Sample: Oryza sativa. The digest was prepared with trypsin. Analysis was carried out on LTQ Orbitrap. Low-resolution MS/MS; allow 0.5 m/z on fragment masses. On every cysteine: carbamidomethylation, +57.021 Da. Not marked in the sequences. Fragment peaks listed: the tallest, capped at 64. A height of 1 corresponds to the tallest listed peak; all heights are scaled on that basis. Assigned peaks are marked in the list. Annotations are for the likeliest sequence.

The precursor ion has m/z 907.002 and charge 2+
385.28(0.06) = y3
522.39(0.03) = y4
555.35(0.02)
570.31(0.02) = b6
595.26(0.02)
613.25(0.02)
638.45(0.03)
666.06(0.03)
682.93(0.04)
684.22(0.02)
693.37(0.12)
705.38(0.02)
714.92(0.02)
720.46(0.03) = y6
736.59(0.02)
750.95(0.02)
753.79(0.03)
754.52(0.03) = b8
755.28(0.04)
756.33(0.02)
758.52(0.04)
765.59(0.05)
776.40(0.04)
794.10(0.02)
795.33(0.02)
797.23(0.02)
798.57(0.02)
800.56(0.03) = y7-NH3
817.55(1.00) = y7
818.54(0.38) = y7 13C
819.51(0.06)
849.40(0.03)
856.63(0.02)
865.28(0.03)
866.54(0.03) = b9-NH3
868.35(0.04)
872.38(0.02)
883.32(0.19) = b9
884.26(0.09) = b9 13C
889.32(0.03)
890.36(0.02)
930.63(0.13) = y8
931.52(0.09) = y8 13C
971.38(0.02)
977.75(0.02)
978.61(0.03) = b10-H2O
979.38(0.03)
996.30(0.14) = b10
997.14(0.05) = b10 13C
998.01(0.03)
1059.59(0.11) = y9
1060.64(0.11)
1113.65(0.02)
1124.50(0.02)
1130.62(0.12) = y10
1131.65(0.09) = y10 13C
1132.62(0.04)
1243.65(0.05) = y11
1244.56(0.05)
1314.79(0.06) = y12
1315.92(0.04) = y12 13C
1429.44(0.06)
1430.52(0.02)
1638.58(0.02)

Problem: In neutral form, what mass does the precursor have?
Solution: Take the m/z, subtract 1.00728, multiply what remains by 2, and you get 1811.989 Da.

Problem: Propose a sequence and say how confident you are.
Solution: AAQDIALAELPPTHPIR (prob. 99%)